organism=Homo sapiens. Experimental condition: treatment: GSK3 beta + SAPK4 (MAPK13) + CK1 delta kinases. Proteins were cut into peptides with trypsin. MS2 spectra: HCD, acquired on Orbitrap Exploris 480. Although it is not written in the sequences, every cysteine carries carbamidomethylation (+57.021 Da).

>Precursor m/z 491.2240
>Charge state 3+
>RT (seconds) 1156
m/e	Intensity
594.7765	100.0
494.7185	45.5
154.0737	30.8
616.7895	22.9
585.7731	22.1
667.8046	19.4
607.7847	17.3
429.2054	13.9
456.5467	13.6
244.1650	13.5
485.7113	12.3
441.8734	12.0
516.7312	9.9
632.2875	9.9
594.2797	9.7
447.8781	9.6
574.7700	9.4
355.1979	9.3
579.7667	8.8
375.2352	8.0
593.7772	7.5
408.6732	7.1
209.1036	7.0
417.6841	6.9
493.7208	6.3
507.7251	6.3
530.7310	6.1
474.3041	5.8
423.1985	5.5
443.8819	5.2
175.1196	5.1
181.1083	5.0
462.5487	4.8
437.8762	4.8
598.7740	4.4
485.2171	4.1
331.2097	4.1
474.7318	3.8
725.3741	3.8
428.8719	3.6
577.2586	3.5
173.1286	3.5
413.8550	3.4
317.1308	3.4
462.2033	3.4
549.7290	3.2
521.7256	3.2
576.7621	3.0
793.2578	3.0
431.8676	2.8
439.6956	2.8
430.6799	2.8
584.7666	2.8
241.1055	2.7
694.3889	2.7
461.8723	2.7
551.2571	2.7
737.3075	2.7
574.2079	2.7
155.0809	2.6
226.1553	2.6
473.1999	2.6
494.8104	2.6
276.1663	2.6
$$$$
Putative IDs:
#1 HADAEMTGYVVTR plus a sodium ion in place of a proton (+21.982 Da), site not determined	0.40
#2 something unlisted	0.60
Ion assignments: 175.1196 y1, 276.1663 y2, 375.2352 y3, 474.3041 y4, 694.3889 y6, 574.7700 y10^2+, 632.2875 y11^2+, 667.8046 y12^2+, 209.1036 b2, 181.1083 a2, 485.2171 prec-H2O^3+